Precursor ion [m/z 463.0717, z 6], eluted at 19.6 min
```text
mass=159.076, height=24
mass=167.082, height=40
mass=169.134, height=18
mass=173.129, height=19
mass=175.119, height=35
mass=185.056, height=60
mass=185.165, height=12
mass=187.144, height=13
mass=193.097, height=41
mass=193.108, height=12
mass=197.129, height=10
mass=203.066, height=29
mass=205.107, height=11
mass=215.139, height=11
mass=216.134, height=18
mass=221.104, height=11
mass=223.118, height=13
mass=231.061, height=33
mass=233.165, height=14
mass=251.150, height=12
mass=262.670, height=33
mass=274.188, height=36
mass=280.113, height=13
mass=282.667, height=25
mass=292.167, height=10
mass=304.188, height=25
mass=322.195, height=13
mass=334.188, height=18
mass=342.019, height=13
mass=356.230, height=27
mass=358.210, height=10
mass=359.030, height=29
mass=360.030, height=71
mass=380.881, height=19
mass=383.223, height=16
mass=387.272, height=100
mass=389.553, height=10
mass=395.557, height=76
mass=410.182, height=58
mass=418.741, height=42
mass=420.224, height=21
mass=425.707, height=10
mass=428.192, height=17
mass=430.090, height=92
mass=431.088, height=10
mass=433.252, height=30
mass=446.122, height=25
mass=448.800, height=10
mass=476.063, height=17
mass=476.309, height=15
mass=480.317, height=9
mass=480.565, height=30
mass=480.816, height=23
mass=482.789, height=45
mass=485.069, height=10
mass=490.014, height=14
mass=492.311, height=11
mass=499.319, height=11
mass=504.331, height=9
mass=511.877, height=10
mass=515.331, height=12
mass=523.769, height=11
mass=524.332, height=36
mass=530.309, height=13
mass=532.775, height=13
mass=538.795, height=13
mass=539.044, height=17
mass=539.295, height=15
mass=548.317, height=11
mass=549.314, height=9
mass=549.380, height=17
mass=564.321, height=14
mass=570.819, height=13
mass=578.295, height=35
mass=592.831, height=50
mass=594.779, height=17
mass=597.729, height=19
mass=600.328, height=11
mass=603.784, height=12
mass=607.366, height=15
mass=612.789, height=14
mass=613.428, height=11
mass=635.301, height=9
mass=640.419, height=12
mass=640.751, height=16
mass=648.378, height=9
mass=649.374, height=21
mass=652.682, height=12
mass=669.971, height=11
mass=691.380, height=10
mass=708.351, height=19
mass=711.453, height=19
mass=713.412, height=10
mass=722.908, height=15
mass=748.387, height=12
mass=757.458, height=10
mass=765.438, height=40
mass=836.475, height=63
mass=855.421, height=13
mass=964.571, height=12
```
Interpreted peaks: y1 +R at 175.119, y2 +V at 274.188, y3 +I at 387.272, y4 +H at 524.332, y4 2+ at 262.670, b2 +DD at 231.061, b8 2+ at 425.707, b10 2+ +LT at 532.775, b11 2+ +C(cam) at 612.789, y5-H2O at 607.366, y5-H2O 2+ at 304.188, b10-H2O 2+ at 523.769, b11-H2O 2+ at 603.784, a2 at 203.066
Candidates:
#1 DDASKPVHLTC(cam)FIGYK(cam)AGMTHIVR (confidence 30%)
#2 DDASKPVHLTC(cam)FIGYKAGM(cam)THIVR (confidence 10%)

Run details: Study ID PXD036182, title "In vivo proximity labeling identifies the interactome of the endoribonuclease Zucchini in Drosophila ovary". The sample was taken from Drosophila melanogaster. Experimental condition: material: ovary; genotype: transgenic Zucchini-TurboID; treatment: bait: Zucchini-TurboID; extract: streptavidin-enriched biotinylated peptides. The proteins had been digested by trypsin. Fragmentation was carried out by HCD, with Orbitrap Eclipse as the instrument.